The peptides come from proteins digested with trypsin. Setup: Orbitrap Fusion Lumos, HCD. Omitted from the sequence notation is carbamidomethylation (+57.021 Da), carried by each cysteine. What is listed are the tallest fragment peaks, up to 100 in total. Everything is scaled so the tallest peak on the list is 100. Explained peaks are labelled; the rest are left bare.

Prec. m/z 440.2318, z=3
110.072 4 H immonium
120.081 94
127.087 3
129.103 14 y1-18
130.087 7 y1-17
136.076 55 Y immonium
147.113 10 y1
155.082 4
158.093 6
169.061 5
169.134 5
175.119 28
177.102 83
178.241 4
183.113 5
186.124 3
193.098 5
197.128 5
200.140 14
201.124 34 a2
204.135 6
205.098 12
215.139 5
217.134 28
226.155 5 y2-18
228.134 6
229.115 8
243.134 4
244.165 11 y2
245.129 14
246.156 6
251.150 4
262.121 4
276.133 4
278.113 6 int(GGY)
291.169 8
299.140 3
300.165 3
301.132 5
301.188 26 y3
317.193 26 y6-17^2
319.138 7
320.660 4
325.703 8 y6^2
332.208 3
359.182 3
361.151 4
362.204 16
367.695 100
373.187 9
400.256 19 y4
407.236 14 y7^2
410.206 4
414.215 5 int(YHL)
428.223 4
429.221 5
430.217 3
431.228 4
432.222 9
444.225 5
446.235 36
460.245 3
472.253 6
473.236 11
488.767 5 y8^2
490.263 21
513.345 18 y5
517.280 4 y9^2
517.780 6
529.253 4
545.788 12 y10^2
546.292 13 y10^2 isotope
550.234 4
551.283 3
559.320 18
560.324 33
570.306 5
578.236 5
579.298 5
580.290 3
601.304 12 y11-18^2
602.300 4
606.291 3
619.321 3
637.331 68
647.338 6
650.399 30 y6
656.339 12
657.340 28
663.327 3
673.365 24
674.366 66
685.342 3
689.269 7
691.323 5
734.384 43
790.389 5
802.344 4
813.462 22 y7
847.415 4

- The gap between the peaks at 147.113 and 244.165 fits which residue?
  The gap equals 97.052 and corresponds to proline (P), which has a residue mass of 97.053.

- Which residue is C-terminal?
  Lysine, K.

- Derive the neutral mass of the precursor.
  First m/z − 1.00728, then × 3: 1317.674 Da.

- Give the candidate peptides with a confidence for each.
  VEGGYYHLVGPK (99%)
Probable co-eluting peptide: GFNLEAAR, 2+, precursor 439.23. Ions: y1 175.119, b2 205.098, y2 246.156, b3 319.138, b4 432.222, y4 446.235, y5 559.320, y6 673.365